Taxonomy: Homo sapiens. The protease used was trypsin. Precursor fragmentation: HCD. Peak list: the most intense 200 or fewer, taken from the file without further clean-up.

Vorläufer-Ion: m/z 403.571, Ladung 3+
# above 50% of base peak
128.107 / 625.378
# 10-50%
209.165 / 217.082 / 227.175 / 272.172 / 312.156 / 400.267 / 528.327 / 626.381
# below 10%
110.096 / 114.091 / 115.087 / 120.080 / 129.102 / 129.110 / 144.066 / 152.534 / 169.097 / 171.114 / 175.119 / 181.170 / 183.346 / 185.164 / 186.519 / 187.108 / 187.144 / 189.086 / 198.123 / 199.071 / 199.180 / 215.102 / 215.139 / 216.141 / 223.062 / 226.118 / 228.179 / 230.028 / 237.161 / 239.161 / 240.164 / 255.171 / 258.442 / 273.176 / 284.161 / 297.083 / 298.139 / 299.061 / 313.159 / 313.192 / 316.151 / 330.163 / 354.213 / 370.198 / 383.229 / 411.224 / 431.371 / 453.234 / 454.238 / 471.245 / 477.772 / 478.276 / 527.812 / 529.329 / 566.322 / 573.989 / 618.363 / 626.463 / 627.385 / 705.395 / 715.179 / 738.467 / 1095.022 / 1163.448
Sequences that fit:
#1 [Acetyl]-LVDTLPQKPR | 0.99
Modifications: acetylation on the N-terminus
Molecular formula: C54H93N15O16
Share of listed intensity explained: 84%
Bonds covered: 8 of 9
From protein: Uteroglobin (SCGB1A1, P11684)
Location: 65-74
Protein's organism: Homo sapiens
Order not shown by the fragments: L1-V2
Matched peaks: 128.107 (a1+), 129.110 (a1+ 13C), 175.119 (y1+), 187.108 (internal VD-CO), 187.144 (internal TL-CO), 189.086 (internal DT-CO), 198.123 (internal PQ-CO), 199.071 (internal DT-H2O), 215.102 (internal VD), 215.139 (internal TL), 216.141 (internal TL 13C), 217.082 (internal DT), 226.118 (internal PQ), 227.175 (a2+), 228.179 (a2+ 13C), 237.161 (b2-H2O+), 255.171 (b2+), 272.172 (y2+), 273.176 (y2+ 13C), 298.139 (internal VDT-H2O), 313.192 (y5++), 316.151 (internal VDT), 354.213 (internal PQK), 370.198 (b3+), 400.267 (y3+), 453.234 (b4-H2O+), 454.238 (b4-H2O+ 13C), 471.245 (b4+), 477.772 (y8++), 478.276 (y8++ 13C), 528.327 (y4+), 529.329 (y4+ 13C), 566.322 (b5-H2O+), 625.378 (y5+), 626.381 (y5+ 13C), 627.385 (y5+ 13C2), 738.467 (y6+)